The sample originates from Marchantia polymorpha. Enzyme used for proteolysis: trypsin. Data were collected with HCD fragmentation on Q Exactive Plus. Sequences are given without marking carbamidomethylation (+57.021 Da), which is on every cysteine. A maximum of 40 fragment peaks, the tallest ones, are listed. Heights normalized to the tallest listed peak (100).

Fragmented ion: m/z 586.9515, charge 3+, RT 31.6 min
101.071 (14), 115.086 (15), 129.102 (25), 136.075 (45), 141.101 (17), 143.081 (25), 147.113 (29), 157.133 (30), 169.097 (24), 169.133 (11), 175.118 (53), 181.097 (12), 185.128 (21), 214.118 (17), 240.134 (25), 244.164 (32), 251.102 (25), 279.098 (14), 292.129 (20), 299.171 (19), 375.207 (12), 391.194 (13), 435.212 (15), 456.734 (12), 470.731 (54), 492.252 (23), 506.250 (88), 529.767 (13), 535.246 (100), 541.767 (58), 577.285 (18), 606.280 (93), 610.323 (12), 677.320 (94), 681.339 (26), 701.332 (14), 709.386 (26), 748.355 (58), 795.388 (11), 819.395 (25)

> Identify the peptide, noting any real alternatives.
M[+15.9949]N[+0.9840]GGKPVPAAAAAAGSSER
Est. probability: 95%

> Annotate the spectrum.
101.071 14 ?
115.086 15 internal AA-CO
129.102 25 ?
136.075 45 ?
141.101 17 internal PA-CO
143.081 25 internal AA
147.113 29 ?
157.133 30 ?
169.097 24 internal PA
169.133 11 ?
175.118 53 y1
181.097 12 ?
185.128 21 ?
214.118 17 internal AAA
240.134 25 internal PAA
244.164 32 ?
251.102 25 ?
279.098 14 ?
292.129 20 ?
299.171 19 ?
375.207 12 ?
391.194 13 y3
435.212 15 b9 2+
456.734 12 ?
470.731 54 b10 2+
492.252 23 ?
506.250 88 b11 2+
529.767 13 y12 2+
535.246 100 y5
541.767 58 b12 2+
577.285 18 b13 2+
606.280 93 y6
610.323 12 ?
677.320 94 y7
681.339 26 ?
701.332 14 b7
709.386 26 ?
748.355 58 y8
795.388 11 ?
819.395 25 y9